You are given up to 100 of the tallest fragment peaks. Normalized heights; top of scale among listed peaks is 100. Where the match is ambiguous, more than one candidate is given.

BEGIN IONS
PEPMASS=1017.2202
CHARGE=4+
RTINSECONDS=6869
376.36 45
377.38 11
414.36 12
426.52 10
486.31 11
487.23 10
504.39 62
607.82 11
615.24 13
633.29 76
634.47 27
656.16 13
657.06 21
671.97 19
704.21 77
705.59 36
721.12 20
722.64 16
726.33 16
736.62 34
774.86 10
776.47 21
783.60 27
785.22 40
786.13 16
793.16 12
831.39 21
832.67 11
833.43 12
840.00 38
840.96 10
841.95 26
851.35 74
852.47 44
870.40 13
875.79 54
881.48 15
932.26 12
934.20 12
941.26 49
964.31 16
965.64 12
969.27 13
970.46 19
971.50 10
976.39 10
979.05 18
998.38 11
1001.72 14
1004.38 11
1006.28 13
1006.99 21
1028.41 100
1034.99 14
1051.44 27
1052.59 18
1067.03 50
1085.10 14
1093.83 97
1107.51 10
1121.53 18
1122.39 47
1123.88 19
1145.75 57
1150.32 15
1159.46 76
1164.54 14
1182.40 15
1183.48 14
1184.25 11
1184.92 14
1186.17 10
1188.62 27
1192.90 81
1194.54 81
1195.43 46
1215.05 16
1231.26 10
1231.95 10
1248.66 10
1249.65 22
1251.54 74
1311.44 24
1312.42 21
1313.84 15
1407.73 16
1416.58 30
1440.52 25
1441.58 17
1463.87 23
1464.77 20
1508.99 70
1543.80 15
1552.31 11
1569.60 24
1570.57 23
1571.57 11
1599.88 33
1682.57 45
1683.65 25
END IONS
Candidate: [+229.1629]-ALGGEDS[+79.9663]ENEEELGDEAMMALDQSLASLFAEQK[+229.1629]
Chance of being right: 99%
PTMs: a TMT 6/10/11-plex tag on the N-terminus, phosphorylation on S7 and a TMT 6/10/11-plex tag on K33
Cleavages seen: 17 of 32
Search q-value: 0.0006
Protein: Myb-binding protein 1A (MYBBP1A, Q9BQG0)
Protein positions: 769-801
Taxon: Homo sapiens
Measured neutral mass: 4064.852 Da
Order not fixed by the main ion series: A1-L2, G3-N9, G14-A17, M19-A20, L21-L25
Annotated peaks:
ion	m/z
y1	376.36
y1 iso1	377.38
b2	414.36
y2	504.39
y3-H2O	615.24
y3	633.29
y3 iso1	634.47
y4	704.21
y13++	840.00
y5	851.35
y5 iso1	852.47
y6	964.31
b8-H3PO4	970.46
b8-H3PO4 iso1	971.50
b17-H3PO4++	979.05
y16++	1006.28
b17++	1028.41
y7	1051.44
y7 iso1	1052.59
b18++	1093.83
y8	1122.39
b20-H3PO4++	1145.75
b9	1182.40
y20++	1192.90
b20++	1194.54
b10	1311.44
b10 iso1	1312.42
y22++	1313.84
b11	1440.52
b11 iso1	1441.58
b12	1569.60
b12 iso1	1570.57
b13	1682.57
b13 iso1	1683.65

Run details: Species of origin: Homo sapiens. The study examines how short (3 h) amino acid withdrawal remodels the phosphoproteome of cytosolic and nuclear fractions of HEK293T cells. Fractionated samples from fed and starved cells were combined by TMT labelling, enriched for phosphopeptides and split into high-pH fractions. Recorded for this sample: strain: HEK293T; material: cells; extract: phosphopeptide enrichment (Fe-NTA); fraction: 6. Proteins were subjected to digestion with trypsin. Which instrument and fragmentation? Orbitrap Fusion Lumos and CID. Fragment m/z values are accurate only to about 0.5.